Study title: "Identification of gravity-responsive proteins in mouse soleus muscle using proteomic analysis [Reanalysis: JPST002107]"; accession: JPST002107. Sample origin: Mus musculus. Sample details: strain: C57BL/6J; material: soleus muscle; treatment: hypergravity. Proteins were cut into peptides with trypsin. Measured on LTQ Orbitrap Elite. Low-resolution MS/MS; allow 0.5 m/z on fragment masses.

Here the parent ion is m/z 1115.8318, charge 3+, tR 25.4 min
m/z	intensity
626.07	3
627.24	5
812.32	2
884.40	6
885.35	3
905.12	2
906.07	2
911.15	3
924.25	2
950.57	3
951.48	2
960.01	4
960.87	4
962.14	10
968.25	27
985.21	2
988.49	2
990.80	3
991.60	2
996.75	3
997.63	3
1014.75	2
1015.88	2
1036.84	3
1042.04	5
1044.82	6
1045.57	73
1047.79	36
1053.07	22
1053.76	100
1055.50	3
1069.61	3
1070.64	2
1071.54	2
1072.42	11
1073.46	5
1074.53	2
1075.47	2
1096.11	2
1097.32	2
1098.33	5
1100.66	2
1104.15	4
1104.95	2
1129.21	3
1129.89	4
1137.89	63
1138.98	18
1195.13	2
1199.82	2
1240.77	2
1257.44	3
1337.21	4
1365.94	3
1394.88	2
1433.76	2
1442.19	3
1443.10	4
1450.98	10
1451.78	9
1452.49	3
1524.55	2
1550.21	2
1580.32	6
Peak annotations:
  950.57 y10
  951.48 y10 iso1
  960.01 y20^2
  1072.42 b12
  1073.46 b12 iso1
  1137.89 y24^2
  1195.13 y25^2
  1257.44 b14
  1337.21 y28^2
  1450.98 y31^2
  1524.55 b17
Top candidate: GM(+15.99)PGSP(+15.99)GGP(+15.99)GNDGKP(+15.99)GPP(+15.99)GSQGESGRPGP(+15.99)PGPSGP(+15.99)R
Estimated probability: 0.05
Other contenders: GM(+15.99)PGSP(+15.99)GGP(+15.99)GNDGKPGP(+15.99)P(+15.99)GSQGESGRP(+15.99)GPPGPSGP(+15.99)R, 0.05; GM(+15.99)PGSP(+15.99)GGP(+15.99)GNDGKPGP(+15.99)P(+15.99)GSQGESGRPGPP(+15.99)GPSGP(+15.99)R, 0.05; GM(+15.99)PGSP(+15.99)GGP(+15.99)GNDGKPGP(+15.99)P(+15.99)GSQGESGRP(+15.99)GP(+15.99)PGPSGPR, 0.05